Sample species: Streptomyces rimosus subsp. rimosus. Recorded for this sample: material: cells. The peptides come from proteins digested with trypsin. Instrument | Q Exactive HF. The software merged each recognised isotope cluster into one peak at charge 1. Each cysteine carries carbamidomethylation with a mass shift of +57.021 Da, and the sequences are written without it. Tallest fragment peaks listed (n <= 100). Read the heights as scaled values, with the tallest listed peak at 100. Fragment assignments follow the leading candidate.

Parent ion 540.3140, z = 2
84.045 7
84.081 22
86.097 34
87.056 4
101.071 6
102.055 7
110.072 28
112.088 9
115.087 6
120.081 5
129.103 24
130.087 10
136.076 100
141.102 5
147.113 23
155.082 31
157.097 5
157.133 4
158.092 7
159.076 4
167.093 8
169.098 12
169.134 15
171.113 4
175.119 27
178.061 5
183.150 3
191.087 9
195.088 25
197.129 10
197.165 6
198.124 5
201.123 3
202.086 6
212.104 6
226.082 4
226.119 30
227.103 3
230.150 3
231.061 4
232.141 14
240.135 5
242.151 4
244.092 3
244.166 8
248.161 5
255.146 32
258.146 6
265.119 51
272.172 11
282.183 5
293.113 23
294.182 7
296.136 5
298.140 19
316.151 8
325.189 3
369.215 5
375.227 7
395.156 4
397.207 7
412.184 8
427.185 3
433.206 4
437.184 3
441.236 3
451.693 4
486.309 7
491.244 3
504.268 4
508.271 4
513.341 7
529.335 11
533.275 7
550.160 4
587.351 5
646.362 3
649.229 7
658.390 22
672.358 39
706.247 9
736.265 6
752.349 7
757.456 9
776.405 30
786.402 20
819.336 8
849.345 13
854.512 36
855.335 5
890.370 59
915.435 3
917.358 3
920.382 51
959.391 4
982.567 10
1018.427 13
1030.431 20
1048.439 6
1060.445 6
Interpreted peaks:
175.12: y1 +R
486.31: y4 +PIT
587.35: y5 +T
294.18: y5^2+
658.39: y6 +A
757.46: y7 +V
854.51: y8 +P
982.57: y10 +GA
155.08: b2 +PG
226.12: b3 +A
158.09: y1-NH3
198.12: a3
86.10: L/I immonium
112.09: R-NH3 immonium
Putative peptide: PGAPVATPITR
Confidence in the match: probable
Calculated monoisotopic mass: 1078.6135 Da
Intensity explained: 19%
Backbone bonds with an ion: 8 of 10
Observed mass: 1078.613 Da
Stretches of unproven order: P8-T10